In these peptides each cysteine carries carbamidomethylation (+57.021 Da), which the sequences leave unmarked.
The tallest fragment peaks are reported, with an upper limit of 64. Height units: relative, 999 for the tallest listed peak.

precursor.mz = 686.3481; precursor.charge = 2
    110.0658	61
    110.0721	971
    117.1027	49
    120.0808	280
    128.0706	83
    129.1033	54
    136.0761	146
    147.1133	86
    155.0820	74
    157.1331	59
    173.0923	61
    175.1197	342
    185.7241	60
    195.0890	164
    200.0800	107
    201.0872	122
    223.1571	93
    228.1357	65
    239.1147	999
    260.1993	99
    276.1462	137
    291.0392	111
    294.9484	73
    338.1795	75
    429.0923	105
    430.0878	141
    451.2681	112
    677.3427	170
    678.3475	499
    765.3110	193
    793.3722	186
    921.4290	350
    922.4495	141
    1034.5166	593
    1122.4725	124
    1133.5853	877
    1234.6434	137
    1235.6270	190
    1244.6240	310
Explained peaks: 175.1197 y1+ +R, 678.3475 y5+, 793.3722 y6+ +N(deam), 921.4290 y7+ +Q, 1034.5166 y8+ +L, 1133.5853 y9+ +V, 1234.6434 y10+ +T, 239.1147 b2+ +HT, 338.1795 b3+ +V, 451.2681 b4+ +L, 677.3427 prec-H2O++, 110.0721 imm. H
Shortlist: {"HTVLQN(deam)MMQLR": "fairly confident, 95%"}
Mods: deamidation on N6; Chemical formula: C57H98N18O17S2; Calculated monoisotopic mass: 1370.6799 Da; Precursor error: +1.3 ppm; Intensity explained: 62%; Backbone bonds with an ion: 7 of 10; Protein's organism: Homo sapiens; Precursor neutral mass: 1370.682 Da; Residues whose order the peaks leave open: M7-L10

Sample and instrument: The sample is from Homo sapiens. The protease here was trypsin. Fragment ions were generated by HCD.